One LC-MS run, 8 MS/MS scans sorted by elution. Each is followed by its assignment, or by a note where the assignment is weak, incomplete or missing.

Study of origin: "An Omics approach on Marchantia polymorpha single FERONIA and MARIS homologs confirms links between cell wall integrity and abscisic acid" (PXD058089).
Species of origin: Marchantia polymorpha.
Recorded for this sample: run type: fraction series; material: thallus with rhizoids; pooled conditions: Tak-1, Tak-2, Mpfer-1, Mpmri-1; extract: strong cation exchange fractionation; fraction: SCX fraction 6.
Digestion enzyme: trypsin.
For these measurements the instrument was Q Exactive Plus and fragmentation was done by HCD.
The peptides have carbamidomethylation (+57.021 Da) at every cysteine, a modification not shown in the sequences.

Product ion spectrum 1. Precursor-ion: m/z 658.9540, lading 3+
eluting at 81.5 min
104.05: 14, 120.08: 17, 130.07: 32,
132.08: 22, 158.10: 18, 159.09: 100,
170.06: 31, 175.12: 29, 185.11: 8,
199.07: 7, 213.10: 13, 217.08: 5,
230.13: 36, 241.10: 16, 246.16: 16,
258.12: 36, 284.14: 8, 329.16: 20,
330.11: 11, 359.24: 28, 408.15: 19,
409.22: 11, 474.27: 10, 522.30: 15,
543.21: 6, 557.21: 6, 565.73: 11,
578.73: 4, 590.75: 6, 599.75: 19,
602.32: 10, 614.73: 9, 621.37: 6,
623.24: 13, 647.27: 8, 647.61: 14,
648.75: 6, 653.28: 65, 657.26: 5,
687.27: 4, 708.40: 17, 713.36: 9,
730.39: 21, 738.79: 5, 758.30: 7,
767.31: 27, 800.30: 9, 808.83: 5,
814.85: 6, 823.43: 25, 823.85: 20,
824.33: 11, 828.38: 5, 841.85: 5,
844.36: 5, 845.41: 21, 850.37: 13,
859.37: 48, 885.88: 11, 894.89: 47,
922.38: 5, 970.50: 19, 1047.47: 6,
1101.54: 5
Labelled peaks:
175.12,y1 +R
246.16,y2 +A
359.24,y3 +I
474.27,y4 +D
602.32,y5 +Q
730.39,y6 +Q
845.41,y7 +D
1047.47,y9 +SD
657.26,y11^2 +D[Cation:Ca]I
738.79,y12^2 +Y
767.31,y13^2 +G
823.85,y14^2 +L
859.37,y15^2 +A
894.89,y16^2 +A
258.12,b2 +WA
329.16,b3 +A
713.36,y6-17
828.38,y7-17
648.75,y11-17^2
758.30,y13-18^2
814.85,y14-18^2
850.37,y15-18^2
885.88,y16-18^2
230.13,a2
653.28,prec-17^3
159.09,imm. W
Proposed sequence: WAALGYDISDDQQDIAR plus a calcium ion in place of two protons (+37.947 Da), site not determined
P(correct): 0.90
Other contenders: none in contention
Precursor neutral mass: 1973.840 Da

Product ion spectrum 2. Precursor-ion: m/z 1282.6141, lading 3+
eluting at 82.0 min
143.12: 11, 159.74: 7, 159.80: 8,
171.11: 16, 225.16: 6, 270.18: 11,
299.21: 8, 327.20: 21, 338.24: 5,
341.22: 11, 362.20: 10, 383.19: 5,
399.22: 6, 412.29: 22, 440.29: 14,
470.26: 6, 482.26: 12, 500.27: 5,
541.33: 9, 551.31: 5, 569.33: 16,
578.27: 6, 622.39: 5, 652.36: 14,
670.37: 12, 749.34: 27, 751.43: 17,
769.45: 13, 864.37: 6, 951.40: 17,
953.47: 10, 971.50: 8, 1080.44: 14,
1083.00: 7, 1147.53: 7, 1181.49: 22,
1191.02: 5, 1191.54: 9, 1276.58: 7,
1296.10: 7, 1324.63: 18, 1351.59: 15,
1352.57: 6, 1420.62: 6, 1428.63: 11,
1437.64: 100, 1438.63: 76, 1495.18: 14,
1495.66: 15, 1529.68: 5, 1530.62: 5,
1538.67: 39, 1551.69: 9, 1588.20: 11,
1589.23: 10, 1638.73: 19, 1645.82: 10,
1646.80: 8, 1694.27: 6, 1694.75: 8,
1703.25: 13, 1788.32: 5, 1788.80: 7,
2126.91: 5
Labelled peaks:
362.20,y4
578.27,y6 +SE
749.34,y8 +GN
864.37,y9 +D
951.40,y10 +S
1080.44,y11 +E
1181.49,y12 +T
1351.59,y14 +GL
1438.63,y15 +S
1551.69,y16 +I
1083.00,y21^2
1147.53,y22^2 +E
1191.02,y23^2 +S
1296.10,y25^2 +PL
1324.63,y26^2 +G
1437.64,y28^2 +PE
1495.18,y29^2 +D
1538.67,y30^2 +S
1588.20,y31^2 +V
1638.73,y32^2 +T
1703.25,y33^2 +E
1788.32,y35^2 +GL
171.11,b2 +GL
270.18,b3 +V
327.20,b4 +G
440.29,b5 +L
569.33,b6 +E
670.37,b7 +T
769.45,b8 +V
971.50,b10 +SD
1420.62,y15-18
1428.63,y28-18^2
1529.68,y30-18^2
1694.27,y33-18^2
1694.75,y33-17^2
551.31,b6-18
652.36,b7-18
751.43,b8-18
953.47,b19-18^2
143.12,a2
299.21,a4
412.29,a5
541.33,a6
1276.58,prec-17^3
399.22,internal VGLE
Proposed sequence: GLVGLETVSDPEGPLSEKDQNQISGLTESDGNSEGSAK at M+1
P(correct): 0.99
Other contenders: none in contention
Mods: none
Species: Marchantia polymorpha
Precursor neutral mass: 3844.820 Da (M+1 peak)
Order taken from the database: G1-L2, P11-E12, P14-L15, K18-Q22, G25-L26, G31-N32, S33-E34, G35-K38

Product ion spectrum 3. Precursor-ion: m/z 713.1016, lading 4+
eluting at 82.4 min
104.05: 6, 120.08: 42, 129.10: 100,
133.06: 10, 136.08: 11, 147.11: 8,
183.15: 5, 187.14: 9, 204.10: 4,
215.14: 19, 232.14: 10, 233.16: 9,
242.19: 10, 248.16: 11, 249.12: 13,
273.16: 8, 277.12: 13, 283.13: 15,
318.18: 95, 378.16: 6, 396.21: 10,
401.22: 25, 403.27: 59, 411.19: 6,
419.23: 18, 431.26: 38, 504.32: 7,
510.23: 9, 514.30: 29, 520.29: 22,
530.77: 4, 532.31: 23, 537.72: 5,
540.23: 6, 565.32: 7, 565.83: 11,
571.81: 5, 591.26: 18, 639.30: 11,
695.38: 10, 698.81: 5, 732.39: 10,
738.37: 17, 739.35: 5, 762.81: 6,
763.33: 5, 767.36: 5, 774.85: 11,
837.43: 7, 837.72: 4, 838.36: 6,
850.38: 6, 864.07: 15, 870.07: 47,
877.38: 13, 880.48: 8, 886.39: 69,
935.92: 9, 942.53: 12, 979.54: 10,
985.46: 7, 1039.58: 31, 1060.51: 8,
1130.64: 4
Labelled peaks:
147.11,y1 +K
248.16,y2 +T
850.38,y8
1060.51,y10 +PL
530.77,y10^2
886.39,y16^2
935.92,y17^2 +V
985.46,y18^2 +V
242.19,b2 +IK
880.48,b8
979.54,b9 +V
129.10,y1-18
877.38,y16-18^2
136.08,imm. Y
Proposed sequence: IKPPTDEVVVPYDNLAPLSGEEAETK + a potassium ion in place of a proton (+37.956 Da) (site open)
P(correct): 0.40
Other contenders: none in contention
Precursor neutral mass: 2848.377 Da

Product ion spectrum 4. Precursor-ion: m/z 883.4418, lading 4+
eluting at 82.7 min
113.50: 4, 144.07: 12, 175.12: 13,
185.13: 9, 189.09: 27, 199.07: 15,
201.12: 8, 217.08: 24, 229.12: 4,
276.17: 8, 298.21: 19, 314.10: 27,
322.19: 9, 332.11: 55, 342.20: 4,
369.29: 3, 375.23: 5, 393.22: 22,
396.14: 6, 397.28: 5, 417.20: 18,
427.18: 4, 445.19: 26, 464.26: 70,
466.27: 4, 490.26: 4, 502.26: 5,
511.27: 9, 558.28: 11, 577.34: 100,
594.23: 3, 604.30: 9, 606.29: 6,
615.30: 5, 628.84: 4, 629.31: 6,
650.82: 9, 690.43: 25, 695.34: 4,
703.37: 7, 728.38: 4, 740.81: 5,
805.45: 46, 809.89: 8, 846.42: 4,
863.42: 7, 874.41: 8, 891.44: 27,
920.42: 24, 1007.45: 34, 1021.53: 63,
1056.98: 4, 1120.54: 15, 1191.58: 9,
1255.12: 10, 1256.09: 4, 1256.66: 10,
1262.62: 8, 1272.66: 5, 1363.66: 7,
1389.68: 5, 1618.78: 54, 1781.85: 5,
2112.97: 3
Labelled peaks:
185.13,b2 +AL
298.21,b3 +L
397.28,b4 +V
728.38,b7 +GCN
891.44,b8 +Y
1389.68,b14
1021.53,y8-18
511.27,y8-18^2
1262.62,y23-18^2
874.41,b8-17
1618.78,b30-18^2
369.29,a4
Proposed sequence: ALLVGCNYPGTTAALSGCVNDVTRM[Oxidation]YNLLLEK at M+1
P(correct): 0.45
Other contenders: ALLVGCNYPGTTAALSGCVN[Deamidated]DVTRM[Oxidation]YNLLLEK [0.05]; ALLVGCNYPGTTAALSGCVNDVTRM[Oxidation]YN[Deamidated]LLLEK [0.05]
The extra dalton could be deamidation or an isotope peak.
Precursor neutral mass: 3529.738 Da (M+1 peak)

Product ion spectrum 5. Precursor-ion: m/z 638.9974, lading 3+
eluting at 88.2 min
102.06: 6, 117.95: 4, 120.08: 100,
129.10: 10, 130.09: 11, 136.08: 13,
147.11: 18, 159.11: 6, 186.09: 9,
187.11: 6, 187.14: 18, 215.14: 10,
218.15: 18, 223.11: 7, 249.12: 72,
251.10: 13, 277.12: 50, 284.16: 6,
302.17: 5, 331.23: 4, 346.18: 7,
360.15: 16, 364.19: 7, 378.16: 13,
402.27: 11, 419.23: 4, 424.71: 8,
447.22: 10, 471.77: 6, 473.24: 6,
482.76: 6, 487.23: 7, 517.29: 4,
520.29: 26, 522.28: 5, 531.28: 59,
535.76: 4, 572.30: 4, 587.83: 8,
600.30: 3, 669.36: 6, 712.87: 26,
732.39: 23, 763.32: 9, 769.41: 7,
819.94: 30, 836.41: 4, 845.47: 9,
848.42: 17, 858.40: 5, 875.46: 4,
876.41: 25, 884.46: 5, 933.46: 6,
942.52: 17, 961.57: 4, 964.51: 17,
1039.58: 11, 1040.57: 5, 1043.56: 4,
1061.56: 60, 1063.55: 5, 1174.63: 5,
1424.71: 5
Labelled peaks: none
Proposed sequence: no confident match
Precursor neutral mass: 1913.970 Da

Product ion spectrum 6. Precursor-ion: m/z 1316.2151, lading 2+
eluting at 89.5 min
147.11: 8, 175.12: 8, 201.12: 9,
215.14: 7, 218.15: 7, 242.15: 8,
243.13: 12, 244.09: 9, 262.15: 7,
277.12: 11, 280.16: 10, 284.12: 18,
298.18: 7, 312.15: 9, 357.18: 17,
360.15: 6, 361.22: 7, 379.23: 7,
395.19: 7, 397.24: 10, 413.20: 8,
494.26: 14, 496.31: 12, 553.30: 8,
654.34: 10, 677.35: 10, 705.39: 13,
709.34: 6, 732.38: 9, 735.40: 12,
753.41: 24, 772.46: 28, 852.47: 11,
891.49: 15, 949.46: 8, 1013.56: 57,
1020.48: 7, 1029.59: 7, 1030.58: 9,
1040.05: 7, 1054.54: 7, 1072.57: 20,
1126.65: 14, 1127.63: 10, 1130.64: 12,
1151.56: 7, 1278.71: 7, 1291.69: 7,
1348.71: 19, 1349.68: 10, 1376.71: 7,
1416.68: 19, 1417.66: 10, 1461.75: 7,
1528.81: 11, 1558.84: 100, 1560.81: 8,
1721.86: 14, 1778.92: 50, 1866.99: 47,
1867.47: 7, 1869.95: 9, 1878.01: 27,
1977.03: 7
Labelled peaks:
175.12,y1 +R
262.15,y2 +S
361.22,y3 +V
705.39,y7
891.49,y9 +SV
1291.69,y13
1348.71,y14 +G
1558.84,y16 +PI
1778.92,y18 +GY
1878.01,y19 +V
1977.03,y20 +V
242.15,b2 +LQ
357.18,b3 +D
553.30,b5 +PV
654.34,b6 +T
753.41,b7 +V
852.47,b8 +V
1072.57,b10 +GY
735.40,b7-18
1054.54,b10-18
201.12,internal VT
215.14,internal TI
244.09,internal QD
280.16,internal PVT-18
298.18,internal PVT
312.15,internal DPV
397.24,internal PVTV
413.20,internal DPVT
496.31,internal PVTVV
Proposed sequence: LQDPVTVVGYPIGGETISVTSGVVSR at M+1
P(correct): 0.90
Other contenders: none in contention
Mods: none
Precursor neutral mass: 2630.416 Da (M+1 peak)
Order taken from the database: L1-Q2, P4-V5, G9-Y10, P11-I12, G14-I17, S18-V19, T20-V23

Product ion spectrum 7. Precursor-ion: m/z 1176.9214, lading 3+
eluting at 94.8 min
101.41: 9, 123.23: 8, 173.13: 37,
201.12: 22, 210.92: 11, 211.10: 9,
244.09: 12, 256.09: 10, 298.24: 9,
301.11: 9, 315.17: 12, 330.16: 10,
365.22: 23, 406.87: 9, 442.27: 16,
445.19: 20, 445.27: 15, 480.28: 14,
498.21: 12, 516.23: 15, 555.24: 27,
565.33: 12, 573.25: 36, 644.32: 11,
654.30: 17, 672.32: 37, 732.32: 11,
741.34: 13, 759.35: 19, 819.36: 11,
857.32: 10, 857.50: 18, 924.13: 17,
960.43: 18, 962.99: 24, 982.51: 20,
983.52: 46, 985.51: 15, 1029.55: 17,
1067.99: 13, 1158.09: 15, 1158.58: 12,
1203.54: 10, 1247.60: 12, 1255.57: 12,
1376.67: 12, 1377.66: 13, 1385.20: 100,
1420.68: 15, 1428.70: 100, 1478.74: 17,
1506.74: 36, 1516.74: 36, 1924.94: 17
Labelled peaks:
445.27,y4
857.50,y8
1029.55,y10 +GD
962.99,y19^2
1158.09,y22^2 +NYI
1385.20,y26^2
1428.70,y27^2 +S
1506.74,y29^2 +GV
201.12,b2 +SL
330.16,b3 +E
445.19,b4 +D
516.23,b5 +A
573.25,b6 +G
672.32,b7 +V
759.35,b8 +S
1376.67,y26-17^2
498.21,b5-18
555.24,b6-18
654.30,b7-18
741.34,b8-18
173.13,a2
644.32,a7
244.09,internal DAG
315.17,internal AGVS
732.32,internal PEEVNY
Proposed sequence: SLEDAGVSPEEVNYIN[Deamidated]AHATSTIVGDLAEVNALK at M+1
P(correct): 0.80
Other contenders: SLEDAGVSPEEVN[Deamidated]YINAHATSTIVGDLAEVNALK at M+1 [0.10]
Species: Marchantia polymorpha
Precursor neutral mass: 3527.742 Da (M+1 peak)

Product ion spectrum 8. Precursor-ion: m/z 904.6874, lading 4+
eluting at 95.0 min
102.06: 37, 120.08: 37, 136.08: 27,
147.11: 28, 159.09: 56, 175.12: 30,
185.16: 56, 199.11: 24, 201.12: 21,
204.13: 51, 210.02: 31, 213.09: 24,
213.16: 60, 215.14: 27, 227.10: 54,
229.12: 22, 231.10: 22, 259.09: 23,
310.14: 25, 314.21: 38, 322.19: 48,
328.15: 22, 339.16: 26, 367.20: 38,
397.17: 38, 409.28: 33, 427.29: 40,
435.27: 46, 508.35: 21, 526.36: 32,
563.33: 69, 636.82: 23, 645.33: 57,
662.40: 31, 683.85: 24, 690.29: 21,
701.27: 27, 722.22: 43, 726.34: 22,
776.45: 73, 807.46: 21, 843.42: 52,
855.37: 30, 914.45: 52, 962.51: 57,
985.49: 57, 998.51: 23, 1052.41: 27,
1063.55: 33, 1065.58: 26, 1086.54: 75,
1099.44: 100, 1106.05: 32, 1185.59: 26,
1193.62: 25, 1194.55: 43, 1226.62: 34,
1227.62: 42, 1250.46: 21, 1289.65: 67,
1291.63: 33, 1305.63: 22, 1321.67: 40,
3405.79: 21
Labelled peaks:
175.12,y1 +R
322.19,y2 +F
435.27,y3 +L
563.33,y4 +Q
662.40,y5 +V
776.45,y6 +N
962.51,y7 +W
1063.55,y8 +T
1289.65,y10 +PE
645.33,y10^2
1194.55,y20^2
213.16,b2 +LV
314.21,b3 +T
427.29,b4 +I
526.36,b5 +V
998.51,b9
1226.62,b11 +ID
636.82,y10-17^2
409.28,b4-18
508.35,b5-18
185.16,a2
199.11,internal PE-28
201.12,internal VT
213.09,internal DP
215.14,internal TI
227.10,internal PE
229.12,internal DI
231.10,internal TE
259.09,internal EE
310.14,internal DPP
328.15,internal PET
397.17,internal DPPS
102.06,imm. E
120.08,imm. F
159.09,imm. W
1227.62,b11 13C
Proposed sequence: LVTIVDQNDIDPPSDVTEEEDPETWNVQLFR at M+2
P(correct): 0.99
Other contenders: none in contention
Mods: none
Precursor neutral mass: 3614.720 Da (M+2 peak)
Order taken from the database: L1-V2, D6-D9, I10-D11, P12-D21, P22-E23